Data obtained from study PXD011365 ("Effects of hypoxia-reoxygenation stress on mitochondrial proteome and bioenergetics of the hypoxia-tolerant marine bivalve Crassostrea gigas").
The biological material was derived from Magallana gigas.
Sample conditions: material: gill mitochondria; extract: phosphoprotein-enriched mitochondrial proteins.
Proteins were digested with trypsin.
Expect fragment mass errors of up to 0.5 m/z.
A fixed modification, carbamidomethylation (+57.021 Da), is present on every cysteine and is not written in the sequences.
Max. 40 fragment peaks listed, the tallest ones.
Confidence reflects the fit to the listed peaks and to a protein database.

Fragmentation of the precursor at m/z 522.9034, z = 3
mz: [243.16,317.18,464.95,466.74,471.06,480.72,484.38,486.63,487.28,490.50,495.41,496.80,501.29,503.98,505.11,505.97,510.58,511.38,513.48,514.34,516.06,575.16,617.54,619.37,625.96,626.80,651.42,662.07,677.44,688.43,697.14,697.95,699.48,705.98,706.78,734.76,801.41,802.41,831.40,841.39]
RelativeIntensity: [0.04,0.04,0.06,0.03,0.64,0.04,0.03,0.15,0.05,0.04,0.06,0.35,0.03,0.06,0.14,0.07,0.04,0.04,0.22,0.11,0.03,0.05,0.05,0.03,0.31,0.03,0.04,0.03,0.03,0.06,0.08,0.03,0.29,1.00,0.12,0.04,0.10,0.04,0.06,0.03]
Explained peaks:
* 505.11 = y4
* 495.41 = y8++
* 625.96 = y10++
* 705.98 = y11++
* 471.06 = y11+++
* 317.18 = b3
* 487.28 = y4-H2O
* 486.63 = y8-H2O++ or y8-NH3++
Leading candidate: GVCTCSHLFWSGR, very high, 99%
Molecular formula: C67H99N21O19S2
Calculated mass: 1565.6868 Da
Precursor error: +1.0 ppm
Matched intensity: 51%
Cleavages seen: 4 of 12
Measured neutral mass: 1565.688 Da
Order taken from the database: G1-V2, T4-C5, S6-F9, W10-R13